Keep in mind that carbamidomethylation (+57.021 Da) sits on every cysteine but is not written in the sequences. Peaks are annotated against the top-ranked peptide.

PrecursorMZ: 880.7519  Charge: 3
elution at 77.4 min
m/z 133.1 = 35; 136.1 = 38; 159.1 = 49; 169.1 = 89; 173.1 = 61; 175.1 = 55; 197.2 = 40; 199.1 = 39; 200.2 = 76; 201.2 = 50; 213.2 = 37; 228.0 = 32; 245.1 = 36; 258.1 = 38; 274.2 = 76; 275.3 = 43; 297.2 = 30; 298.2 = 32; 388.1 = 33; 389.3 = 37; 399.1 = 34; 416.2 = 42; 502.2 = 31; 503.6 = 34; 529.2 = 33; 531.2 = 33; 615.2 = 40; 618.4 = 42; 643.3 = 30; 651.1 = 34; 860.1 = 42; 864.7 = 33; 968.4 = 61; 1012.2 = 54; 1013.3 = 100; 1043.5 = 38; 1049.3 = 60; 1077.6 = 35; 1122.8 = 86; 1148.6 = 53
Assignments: y1 175.1; y2 274.2; y3 389.3; y17^2 1049.3; y18^2 1122.8; b3 298.2; a2 173.1; imm W 159.1
Plausible peptides:
#1 SLPVFGWQDQHGHCEIVFNDVR | fairly confident
PTMs: only the fixed ones | Elemental formula: C118H170N34O34S | Calculated monoisotopic mass: 2639.2339 Da | Share of listed intensity explained: 25% | Cleavages seen: 6 of 21 | Measured neutral mass: 2639.234 Da | Residues whose order the peaks leave open: S1-P3, G6-N19

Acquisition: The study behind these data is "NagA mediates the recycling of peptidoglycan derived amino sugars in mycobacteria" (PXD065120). This sample is of Mycolicibacterium smegmatis origin. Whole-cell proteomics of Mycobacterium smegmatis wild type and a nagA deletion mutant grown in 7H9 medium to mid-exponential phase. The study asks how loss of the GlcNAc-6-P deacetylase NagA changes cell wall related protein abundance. Sample conditions: material: whole cells; medium: Middlebrook 7H9; time: mid-exponential phase (OD600 0.8); genotype: nagA deletion mutant. Peptides were produced with trypsin as the protease. Mass spectrometer used: Orbitrap Fusion. Expect fragment mass errors of up to 0.5 m/z.